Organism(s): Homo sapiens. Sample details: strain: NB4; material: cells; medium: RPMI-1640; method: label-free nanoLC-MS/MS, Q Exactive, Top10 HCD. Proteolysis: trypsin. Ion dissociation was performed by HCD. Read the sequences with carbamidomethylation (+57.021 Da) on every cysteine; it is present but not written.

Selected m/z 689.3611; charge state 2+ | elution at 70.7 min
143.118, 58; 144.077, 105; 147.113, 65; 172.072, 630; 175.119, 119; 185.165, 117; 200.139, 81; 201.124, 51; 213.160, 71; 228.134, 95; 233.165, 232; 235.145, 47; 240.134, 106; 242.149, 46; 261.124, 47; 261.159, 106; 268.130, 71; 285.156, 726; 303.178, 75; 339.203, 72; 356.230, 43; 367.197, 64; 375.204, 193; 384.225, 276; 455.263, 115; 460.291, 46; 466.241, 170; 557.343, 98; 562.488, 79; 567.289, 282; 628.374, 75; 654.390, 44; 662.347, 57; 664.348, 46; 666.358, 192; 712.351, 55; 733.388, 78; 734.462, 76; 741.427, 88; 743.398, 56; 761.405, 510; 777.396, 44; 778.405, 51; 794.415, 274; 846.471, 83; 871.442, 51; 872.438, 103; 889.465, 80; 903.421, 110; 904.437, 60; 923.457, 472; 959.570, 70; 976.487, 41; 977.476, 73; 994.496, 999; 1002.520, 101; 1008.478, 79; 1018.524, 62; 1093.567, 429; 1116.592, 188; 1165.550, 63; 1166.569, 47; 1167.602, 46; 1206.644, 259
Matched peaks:
y1	175.12
y2	303.18
y3	466.24
y4	567.29
y5	666.36
y6	794.42
y7	923.46
y8	994.50
y9	1093.57
y10	1206.64
b1	172.07
b2	285.16
b3	384.23
b4	455.26
y6-17	777.40
y8-18	976.49
y8-17	977.48
b2-17	268.13
b3-17	367.20
a1	144.08
a3	356.23
int. LV-28	185.17
int. QV-28	200.14
int. VT	201.12
int. LV	213.16
int. QV	228.13
Candidate sequences:
1. (+43.01)-QLVAEQVTYQR (99%)
PTMs: carbamylation on the N-terminus | Error: +2.0 ppm | Matched intensity: 63% | Protein match: DNA replication licensing factor MCM2 (MCM2, P49736) | Protein's organism: Homo sapiens | Measured neutral mass: 1376.708 Da